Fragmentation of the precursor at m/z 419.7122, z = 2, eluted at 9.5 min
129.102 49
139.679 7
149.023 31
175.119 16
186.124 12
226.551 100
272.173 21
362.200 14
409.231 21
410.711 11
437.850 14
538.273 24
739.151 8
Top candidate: DGKEHPR
ID confidence: firm, 99%
Also possible: n/a
Elemental formula: C34H55N13O12
Precursor error: +0.6 ppm
Share of listed intensity explained: 33%
Measured neutral mass: 837.410 Da
Order not fixed by the main ion series: G2-K3
Peak annotations:
538.273 y4
272.173 y2
409.231 y3
175.119 y1
362.200 y6²⁺
410.711 p-H2O²⁺

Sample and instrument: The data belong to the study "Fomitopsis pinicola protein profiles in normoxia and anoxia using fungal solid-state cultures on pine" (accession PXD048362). Origin (species): Fomitopsis pinicola. The digesting enzyme was trypsin. Instrument = Orbitrap Exploris 480.